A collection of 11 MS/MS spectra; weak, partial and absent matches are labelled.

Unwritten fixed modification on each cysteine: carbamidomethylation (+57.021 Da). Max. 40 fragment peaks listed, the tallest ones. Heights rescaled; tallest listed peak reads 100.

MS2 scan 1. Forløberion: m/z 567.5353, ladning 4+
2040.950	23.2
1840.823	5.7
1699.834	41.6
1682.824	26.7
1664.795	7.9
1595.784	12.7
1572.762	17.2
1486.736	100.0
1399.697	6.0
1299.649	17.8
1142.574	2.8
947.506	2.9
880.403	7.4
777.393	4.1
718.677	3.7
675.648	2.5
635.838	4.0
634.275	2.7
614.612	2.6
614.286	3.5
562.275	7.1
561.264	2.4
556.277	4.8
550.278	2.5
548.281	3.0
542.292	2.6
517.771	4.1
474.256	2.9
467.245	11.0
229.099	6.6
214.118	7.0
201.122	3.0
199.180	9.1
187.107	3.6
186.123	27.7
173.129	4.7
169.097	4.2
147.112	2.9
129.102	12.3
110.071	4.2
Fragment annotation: {"y7": 880.40, "y15": 1840.82, "y15^3": 614.29, "y17 +SL": 2040.95, "y18^3 +L": 718.68, "a2": 199.18, "immonium H": 110.07}
Suggested sequence: LLSLNTDKTLCQPNEHNNR
Estimated confidence: uncertain
Other possibilities: none

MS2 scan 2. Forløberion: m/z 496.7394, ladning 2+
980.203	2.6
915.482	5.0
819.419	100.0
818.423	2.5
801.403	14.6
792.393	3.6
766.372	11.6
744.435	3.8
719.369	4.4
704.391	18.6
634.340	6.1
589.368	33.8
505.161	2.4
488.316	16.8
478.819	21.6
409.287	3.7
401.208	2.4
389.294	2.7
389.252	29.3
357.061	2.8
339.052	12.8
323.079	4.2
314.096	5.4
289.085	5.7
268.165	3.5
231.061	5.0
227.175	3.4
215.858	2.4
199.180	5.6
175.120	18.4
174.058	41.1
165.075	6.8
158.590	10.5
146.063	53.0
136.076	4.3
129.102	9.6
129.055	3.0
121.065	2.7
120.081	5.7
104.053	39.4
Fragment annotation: {"y1 +R": 175.12, "y4 +SLL": 488.32, "y6 +ES": 704.39, "y7 +D": 819.42, "b1 +(+42.01)-M": 174.06, "b2 +D": 289.09, "b4 +ES": 505.16, "y7-18": 801.40, "y7-18^2": 401.21, "a1": 146.06, "internal LL-28": 199.18, "internal LL": 227.18, "immonium M": 104.05}
Suggested sequence: (+42.01)-MDESSLLR
Estimated confidence: probable
Other possibilities: none
Monoisotopic mass: 991.4644 Da
Error: -0.2 ppm
Share of listed intensity explained: 61%
Backbone bonds with an ion: 4 of 7
Taxon: Homo sapiens

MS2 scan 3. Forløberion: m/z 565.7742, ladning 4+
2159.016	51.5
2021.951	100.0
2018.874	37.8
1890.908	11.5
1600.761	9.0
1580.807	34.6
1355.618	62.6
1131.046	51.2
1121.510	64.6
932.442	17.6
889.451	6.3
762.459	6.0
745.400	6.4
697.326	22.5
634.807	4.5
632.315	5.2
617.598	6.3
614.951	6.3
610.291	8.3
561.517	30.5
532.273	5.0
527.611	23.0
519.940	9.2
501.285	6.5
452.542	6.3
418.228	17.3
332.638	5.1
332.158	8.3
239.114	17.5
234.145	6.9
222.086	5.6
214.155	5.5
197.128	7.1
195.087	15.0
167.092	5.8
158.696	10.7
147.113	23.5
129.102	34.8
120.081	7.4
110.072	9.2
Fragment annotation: {"y1 +K": 147.11, "y4 +VGD": 418.23, "y6 +VD": 632.32, "y7 +I": 745.40, "y17": 1890.91, "y18 +M": 2021.95, "y19 +H": 2159.02, "b2 +TH": 239.11, "b16^3": 614.95, "y1-18": 129.10, "precursor-17^4": 561.52, "immonium H": 110.07}
Suggested sequence: THMSSCRVDKPSEIVDVGDK
Estimated confidence: probable
Other possibilities: none
Monoisotopic mass: 2259.0624 Da
Error: +2.4 ppm
Share of listed intensity explained: 41%
Backbone bonds with an ion: 7 of 19
Taxon: Homo sapiens

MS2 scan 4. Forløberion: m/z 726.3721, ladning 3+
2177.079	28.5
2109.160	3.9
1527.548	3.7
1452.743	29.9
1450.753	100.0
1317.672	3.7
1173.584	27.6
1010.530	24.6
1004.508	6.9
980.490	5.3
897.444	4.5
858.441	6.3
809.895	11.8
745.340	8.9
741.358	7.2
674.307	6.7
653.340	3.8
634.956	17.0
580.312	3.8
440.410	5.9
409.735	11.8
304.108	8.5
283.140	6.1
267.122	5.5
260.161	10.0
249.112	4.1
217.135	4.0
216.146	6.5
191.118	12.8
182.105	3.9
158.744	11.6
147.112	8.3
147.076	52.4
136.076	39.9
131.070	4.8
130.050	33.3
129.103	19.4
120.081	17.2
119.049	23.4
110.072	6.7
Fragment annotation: {"y1 +Q": 147.08, "y2 +I": 260.16, "y9": 1004.51, "b7": 741.36, "b9 +VG": 897.44, "b10 +L": 1010.53, "b11 +Y": 1173.58, "b15^2": 809.90, "y1-17": 130.05, "precursor": 2177.08, "internal PAN": 283.14, "internal PANYVE": 674.31, "immonium Y": 136.08}
Suggested sequence: GRLDNGQVGLYPANYVEAIQ
Estimated confidence: probable
Other possibilities: none
Monoisotopic mass: 2176.0913 Da
Error: +1.5 ppm
Share of listed intensity explained: 43%
Backbone bonds with an ion: 7 of 19
Taxon: Homo sapiens

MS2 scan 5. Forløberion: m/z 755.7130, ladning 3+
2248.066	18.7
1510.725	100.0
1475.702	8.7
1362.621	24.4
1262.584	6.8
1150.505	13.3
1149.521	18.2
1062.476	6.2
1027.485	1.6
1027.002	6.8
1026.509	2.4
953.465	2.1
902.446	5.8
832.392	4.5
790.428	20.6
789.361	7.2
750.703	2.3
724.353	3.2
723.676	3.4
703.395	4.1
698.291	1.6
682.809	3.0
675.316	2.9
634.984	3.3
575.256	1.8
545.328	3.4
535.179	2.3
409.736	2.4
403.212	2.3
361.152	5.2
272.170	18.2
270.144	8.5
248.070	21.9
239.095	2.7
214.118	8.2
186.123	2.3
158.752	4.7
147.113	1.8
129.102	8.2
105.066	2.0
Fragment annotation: {"y1 +K": 147.11, "y5": 545.33, "y7 +AS": 703.40, "y8 +S": 790.43, "y19^2": 1026.51, "b2 +VN": 214.12, "b12": 1362.62, "b13 +I": 1475.70, "y1-18": 129.10, "a2": 186.12}
Suggested sequence: VNFQIHHEGGENISASPLTSK
Estimated confidence: probable
Other possibilities: none
Monoisotopic mass: 2264.1186 Da
Error: -0.6 ppm
Share of listed intensity explained: 23%
Backbone bonds with an ion: 6 of 20
Taxon: Homo sapiens

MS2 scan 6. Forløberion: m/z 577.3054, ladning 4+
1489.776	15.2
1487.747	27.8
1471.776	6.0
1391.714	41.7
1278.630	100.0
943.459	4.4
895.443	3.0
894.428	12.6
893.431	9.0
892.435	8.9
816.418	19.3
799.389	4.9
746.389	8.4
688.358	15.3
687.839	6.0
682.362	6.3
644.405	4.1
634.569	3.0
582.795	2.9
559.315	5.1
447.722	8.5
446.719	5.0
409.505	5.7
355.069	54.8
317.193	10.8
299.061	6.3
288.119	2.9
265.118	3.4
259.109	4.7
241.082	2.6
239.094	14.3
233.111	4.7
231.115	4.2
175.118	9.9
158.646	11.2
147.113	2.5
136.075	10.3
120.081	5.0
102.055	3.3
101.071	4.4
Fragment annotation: {"y1 +R": 175.12, "y3 +AA": 317.19, "y5 +EL": 559.32, "y6 +E": 688.36, "y7 +Q": 816.42, "b11^2": 582.80, "b12 +N": 1278.63, "b13 +L": 1391.71, "y7-17": 799.39, "immonium Q": 101.07, "immonium E": 102.06, "immonium F": 120.08}
Suggested sequence: FAGAHLRPEGQNLVQEELAAR
Estimated confidence: probable
Other possibilities: none
Monoisotopic mass: 2305.1927 Da
Error: -0.1 ppm
Share of listed intensity explained: 47%
Backbone bonds with an ion: 8 of 20
Taxon: Homo sapiens

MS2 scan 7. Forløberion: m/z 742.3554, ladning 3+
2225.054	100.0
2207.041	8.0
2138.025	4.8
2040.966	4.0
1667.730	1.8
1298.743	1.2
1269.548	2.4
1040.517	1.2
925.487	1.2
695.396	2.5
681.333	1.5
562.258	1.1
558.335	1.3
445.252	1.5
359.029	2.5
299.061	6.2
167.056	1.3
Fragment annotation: {"y4": 445.25, "y5 +L": 558.34, "y6 +H": 695.40, "y8 +TE": 925.49, "y9 +D": 1040.52, "y19": 2040.97, "y20 +P": 2138.03, "b16": 1667.73, "precursor": 2225.05}
Suggested sequence: SPSGSQRPSVSDDTEHLVNGR
Estimated confidence: probable
Other possibilities: none
Monoisotopic mass: 2224.0469 Da
Error: -1.1 ppm
Share of listed intensity explained: 83%
Backbone bonds with an ion: 7 of 20

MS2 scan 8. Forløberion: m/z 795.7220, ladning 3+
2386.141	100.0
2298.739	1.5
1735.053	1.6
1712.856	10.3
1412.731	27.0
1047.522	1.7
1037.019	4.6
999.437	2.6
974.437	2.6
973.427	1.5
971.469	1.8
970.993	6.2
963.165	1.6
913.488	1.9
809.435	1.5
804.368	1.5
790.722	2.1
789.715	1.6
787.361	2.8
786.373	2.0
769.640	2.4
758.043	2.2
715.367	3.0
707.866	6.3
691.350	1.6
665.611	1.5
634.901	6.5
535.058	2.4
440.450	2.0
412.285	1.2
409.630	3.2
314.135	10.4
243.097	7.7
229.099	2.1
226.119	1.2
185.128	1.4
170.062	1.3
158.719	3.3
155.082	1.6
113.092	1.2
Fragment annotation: {"y13": 1412.73, "y16 +GKD": 1712.86, "y17^2 +L": 913.49, "y18^2 +D": 970.99, "y19^3 +M": 691.35, "y21^3 +EA": 758.04, "b2 +(+42.01)-AE": 243.10, "b3 +A": 314.14, "b9": 973.43, "b19-17^2": 974.44, "precursor-18^3": 789.72}
Suggested sequence: (+42.01)-AEAMDLGKDPNGPTHSSTLFVR
Estimated confidence: probable
Other possibilities: none
Monoisotopic mass: 2384.1431 Da
Error: +0.5 ppm
Share of listed intensity explained: 31%
Backbone bonds with an ion: 7 of 21
Taxon: Homo sapiens

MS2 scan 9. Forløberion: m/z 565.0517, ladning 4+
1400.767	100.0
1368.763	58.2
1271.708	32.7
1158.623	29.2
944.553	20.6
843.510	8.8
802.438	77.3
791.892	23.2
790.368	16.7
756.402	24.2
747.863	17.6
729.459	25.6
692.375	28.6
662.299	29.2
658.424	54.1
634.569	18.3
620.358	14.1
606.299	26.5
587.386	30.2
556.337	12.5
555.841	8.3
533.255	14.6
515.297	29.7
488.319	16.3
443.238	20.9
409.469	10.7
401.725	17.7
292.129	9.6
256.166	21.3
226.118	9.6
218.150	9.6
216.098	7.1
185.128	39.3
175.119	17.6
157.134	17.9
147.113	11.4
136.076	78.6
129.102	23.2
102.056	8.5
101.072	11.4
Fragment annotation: {"y1 +K": 147.11, "y2 +A": 218.15, "y5 +ADE": 533.26, "y6 +E": 662.30, "b5": 443.24, "b6 +Y": 606.30, "b10^2": 515.30, "b12^2 +PL": 620.36, "b13 +E": 1368.76, "y1-18": 129.10, "internal ASG": 216.10, "immonium Q": 101.07, "immonium E": 102.06, "immonium Y": 136.08}
Suggested sequence: RAASGYPVKVPLEVQEADEAK
Estimated confidence: secure
Other possibilities: none
Monoisotopic mass: 2256.1750 Da
Error: +1.2 ppm
Share of listed intensity explained: 33%
Backbone bonds with an ion: 9 of 20
Taxon: Homo sapiens

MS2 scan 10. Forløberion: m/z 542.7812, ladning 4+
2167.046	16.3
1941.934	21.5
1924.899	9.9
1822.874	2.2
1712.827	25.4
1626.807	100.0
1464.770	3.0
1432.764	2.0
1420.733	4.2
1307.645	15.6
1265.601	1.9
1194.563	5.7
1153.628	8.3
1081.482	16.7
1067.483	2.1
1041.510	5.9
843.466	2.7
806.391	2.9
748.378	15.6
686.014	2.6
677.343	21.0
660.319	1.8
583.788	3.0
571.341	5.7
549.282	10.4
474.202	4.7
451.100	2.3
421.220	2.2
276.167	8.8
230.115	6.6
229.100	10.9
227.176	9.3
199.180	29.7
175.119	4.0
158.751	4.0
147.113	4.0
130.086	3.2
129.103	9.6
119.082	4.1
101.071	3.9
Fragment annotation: {"y1 +K": 147.11, "y6": 677.34, "y7 +A": 748.38, "b14": 1307.65, "b15 +L": 1420.73, "y1-18": 129.10, "y1-17": 130.09, "y6-17": 660.32, "y8-18": 843.47, "y19-17": 1822.87, "immonium Q": 101.07}
Suggested sequence: KAEAAPGPMSQAAPLASDSLQK
Estimated confidence: uncertain
Other possibilities: none

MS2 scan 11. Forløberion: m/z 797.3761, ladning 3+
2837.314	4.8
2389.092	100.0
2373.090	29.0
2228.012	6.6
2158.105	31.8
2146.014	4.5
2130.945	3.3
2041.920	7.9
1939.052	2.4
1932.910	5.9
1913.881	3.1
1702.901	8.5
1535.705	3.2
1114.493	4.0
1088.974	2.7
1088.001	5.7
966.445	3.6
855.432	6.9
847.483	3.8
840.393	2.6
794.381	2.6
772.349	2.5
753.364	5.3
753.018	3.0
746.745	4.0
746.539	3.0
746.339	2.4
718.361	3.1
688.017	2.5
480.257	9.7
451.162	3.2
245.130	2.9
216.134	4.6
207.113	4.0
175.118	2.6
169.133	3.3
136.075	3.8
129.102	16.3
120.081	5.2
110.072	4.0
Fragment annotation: {"y7": 718.36, "y8 +H": 855.43, "y14^2": 794.38, "y17^2 +NET": 966.45, "y19^2 +DQ": 1088.00, "b2 +SK": 216.13, "b13": 1535.71, "y17-18": 1913.88, "y18-18": 2041.92, "immonium H": 110.07, "immonium F": 120.08}
Suggested sequence: SKDQNETLDEDLFHKLTGGQD
Estimated confidence: probable
Other possibilities: none
Monoisotopic mass: 2389.1034 Da
Error: +1.3 ppm
Share of listed intensity explained: 15%
Backbone bonds with an ion: 5 of 20
Taxon: Homo sapiens

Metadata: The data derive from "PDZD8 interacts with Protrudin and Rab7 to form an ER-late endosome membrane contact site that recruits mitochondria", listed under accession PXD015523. The material is from Homo sapiens. Enzymatic digestion was performed using trypsin. The measurements were made on Q Exactive Plus. Peaks come from MaxQuant's processed lists, in which most multiply charged fragments are given as 1+.